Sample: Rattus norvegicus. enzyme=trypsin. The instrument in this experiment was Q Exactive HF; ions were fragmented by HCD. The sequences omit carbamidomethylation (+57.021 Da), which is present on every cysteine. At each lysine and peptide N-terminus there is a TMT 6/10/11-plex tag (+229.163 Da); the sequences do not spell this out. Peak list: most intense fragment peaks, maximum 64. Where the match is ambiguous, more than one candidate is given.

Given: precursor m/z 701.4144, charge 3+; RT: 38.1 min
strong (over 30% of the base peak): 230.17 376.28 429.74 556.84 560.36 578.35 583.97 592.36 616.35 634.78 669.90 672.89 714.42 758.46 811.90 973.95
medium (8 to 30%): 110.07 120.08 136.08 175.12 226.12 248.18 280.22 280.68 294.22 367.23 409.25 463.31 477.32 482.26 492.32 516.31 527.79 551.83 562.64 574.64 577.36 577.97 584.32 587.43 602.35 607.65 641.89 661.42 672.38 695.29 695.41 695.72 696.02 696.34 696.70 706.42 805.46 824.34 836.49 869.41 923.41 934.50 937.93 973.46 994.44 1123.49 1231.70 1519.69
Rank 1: DKDITAELPTPSK
ID confidence: confident, 98%
Other candidates: none
PTMs: only the fixed ones
Molecular formula: C85[13C]12H163N18[15N]3O29
Theoretical neutral mass: 2101.2239 Da
Mass error: -1.2 ppm
Intensity explained: 31%
Bonds covered: 8 of 12
Measured neutral mass: 2101.221 Da
Stretches of unproven order: D1-D3, I4-T5, P9-T10
Matched peaks: 230.17 tag ion, 280.68 y3++, 376.28 y1, 409.25 b3++, 463.31 y2, 516.31 b5++, 551.83 b6++, 560.36 y3, 616.35 b7++, 672.89 b8++, 695.41 precursor-H2O+++, 758.46 y5, 1231.70 b7